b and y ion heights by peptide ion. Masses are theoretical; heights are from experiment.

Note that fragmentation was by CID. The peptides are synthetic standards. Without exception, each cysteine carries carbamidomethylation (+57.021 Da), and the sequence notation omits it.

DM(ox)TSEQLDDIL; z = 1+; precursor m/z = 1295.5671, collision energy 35
1. (364.117,1) b3+
2. (451.149,4) b4+
3. (475.240,1) y4+
4. (580.192,10) b5+
5. (588.324,2) y5+
6. (708.250,40) b6+
7. (716.383,24) y6+
8. (821.335,94) b7+
9. (845.425,12) y7+
10. (932.457,7) y8+
11. (936.362,92) b8+
12. (1033.505,97) y9+
13. (1051.388,175) b9+
14. (1164.473,999) b10+
15. (1180.540,3) y10+

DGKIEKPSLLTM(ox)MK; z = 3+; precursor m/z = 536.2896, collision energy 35
1. (151.079,1) b3++
2. (173.056,8) b2+
3. (213.098,10) y3++
4. (263.622,7) y4++
5. (272.142,6) b5++
6. (278.153,31) y2+
7. (301.151,97) b3+
8. (320.164,29) y5++
9. (336.190,7) b6++
10. (376.706,14) y6++
11. (384.716,86) b7++
12. (414.235,240) b4+
13. (420.222,9) y7++
14. (425.189,53) y3+
15. (428.232,67) b8++
16. (468.748,515) y8++
17. (484.774,96) b9++
18. (526.236,443) y4+
19. (532.796,3) y9++
20. (541.316,8) b10++
21. (543.277,212) b5+
22. (591.840,19) b11++
23. (597.317,317) y10++
24. (639.320,446) y5+
25. (653.859,999) y11++
26. (665.358,63) b12++
27. (671.372,199) b6+
28. (717.907,75) y12++
29. (730.878,40) b13++
30. (746.417,29) y13++
31. (752.404,179) y6+
32. (768.425,16) b7+
33. (839.437,166) y7+
34. (855.457,18) b8+
35. (936.489,361) y8+
36. (968.541,19) b9+
37. (1064.584,28) y9+
38. (1081.625,15) b10+
39. (1182.673,1) b11+
40. (1193.627,1) y10+

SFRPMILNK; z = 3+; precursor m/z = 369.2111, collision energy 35
1. (131.081,1) y2++
2. (147.113,27) y1+
3. (187.624,18) y3++
4. (196.108,15) b3++
5. (235.108,70) b2+
6. (244.166,65) y4++
7. (244.634,65) b4++
8. (261.156,62) y2+
9. (310.155,63) b5++
10. (358.212,66) y6++
11. (374.240,122) y3+
12. (391.209,45) b3+
13. (423.239,30) b7++
14. (436.263,999) y7++
15. (480.260,14) b8++
16. (487.324,176) y4+
17. (488.262,94) b4+
18. (509.797,340) y8++
19. (618.364,15) y5+
20. (619.302,176) b5+
21. (715.417,9) y6+
22. (732.386,30) b6+
23. (845.470,5) b7+

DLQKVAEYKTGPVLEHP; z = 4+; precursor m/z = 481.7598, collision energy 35
1. (191.590,7) y3++
2. (229.118,362) b2+
3. (243.140,16) b4++
4. (248.132,147) y4++
5. (253.130,42) y2+
6. (292.674,44) b5++
7. (326.519,33) y9+++
8. (328.192,210) b6++
9. (346.192,66) y6++
10. (357.177,69) b3+
11. (359.198,34) b9+++
12. (374.703,67) y7++
13. (380.873,157) y10+++
14. (382.172,317) y3+
15. (392.714,163) b7++
16. (392.880,163) b10+++
17. (425.227,129) y8++
18. (444.238,999) b12+++
19. (447.566,370) y12+++
20. (477.261,1) b13+++
21. (485.272,38) b4+
22. (489.274,42) y9++
23. (495.256,882) y4+
24. (514.956,110) b14+++
25. (538.293,42) b9++
26. (557.970,40) b15+++
27. (570.806,745) y10++
28. (584.340,158) b5+
29. (588.817,530) b10++
30. (594.325,168) y5+
31. (603.656,324) b16+++
32. (603.668,324) y16+++
33. (617.327,328) b11++
34. (635.327,860) y11++
35. (655.377,192) b6+
36. (665.854,285) b12++
37. (670.846,464) y12++
38. (691.377,18) y6+
39. (715.388,526) b13++
40. (720.380,123) y13++
41. (748.399,35) y7+
42. (784.420,67) b7+
43. (784.428,67) y14++
44. (836.451,24) b15++
45. (848.457,21) y15++
46. (849.446,37) y8+
47. (904.981,1) b16++
48. (904.999,1) y16++
49. (947.483,63) b8+
50. (977.541,1) y9+
51. (1075.578,1) b9+
52. (1233.647,1) b11+

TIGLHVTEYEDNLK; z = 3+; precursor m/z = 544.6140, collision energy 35
1. (215.139,52) b2+
2. (245.137,15) y4++
3. (260.197,14) y2+
4. (261.655,4) b5++
5. (272.160,3) b3+
6. (309.658,3) y5++
7. (311.190,4) b6++
8. (374.240,11) y3+
9. (385.245,5) b4+
10. (391.190,17) y6++
11. (426.235,52) b8++
12. (489.267,19) y4+
13. (506.235,11) y8++
14. (507.766,21) b9++
15. (522.303,13) b5+
16. (572.288,5) b10++
17. (618.309,25) y5+
18. (621.372,5) b6+
19. (624.299,19) y10++
20. (629.801,6) b11++
21. (680.841,7) y11++
22. (686.823,7) b12++
23. (709.352,999) y12++
24. (722.420,8) b7+
25. (743.365,7) b13++
26. (765.894,25) y13++
27. (781.373,22) y6+
28. (851.462,11) b8+
29. (910.415,10) y7+
30. (1011.463,13) y8+
31. (1014.525,2) b9+
32. (1110.531,4) y9+

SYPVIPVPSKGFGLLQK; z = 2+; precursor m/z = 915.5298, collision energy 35
1. (275.171,7) y2+
2. (348.155,19) b3+
3. (388.255,9) y3+
4. (445.777,18) y8++
5. (447.224,55) b4+
6. (489.293,12) y9++
7. (501.340,30) y4+
8. (534.808,6) b10++
9. (537.819,47) y10++
10. (558.361,14) y5+
11. (560.308,80) b5+
12. (563.319,1) b11++
13. (587.353,25) y11++
14. (635.880,139) y12++
15. (636.853,30) b12++
16. (657.361,24) b6+
17. (665.364,32) b13++
18. (692.422,123) y13++
19. (705.429,49) y6+
20. (721.906,33) b14++
21. (756.429,30) b7+
22. (762.451,72) y7+
23. (778.448,66) b15++
24. (790.482,559) y15++
25. (842.477,145) b16++
26. (853.482,39) b8+
27. (940.514,43) b9+
28. (977.578,20) y9+
29. (1068.609,69) b10+
30. (1074.631,194) y10+
31. (1125.630,20) b11+
32. (1173.699,36) y11+
33. (1270.752,999) y12+
34. (1272.699,25) b12+
35. (1329.720,5) b13+
36. (1383.836,52) y13+
37. (1442.804,15) b14+
38. (1482.904,13) y14+
39. (1555.888,16) b15+
40. (1579.957,6) y15+
41. (1683.947,33) b16+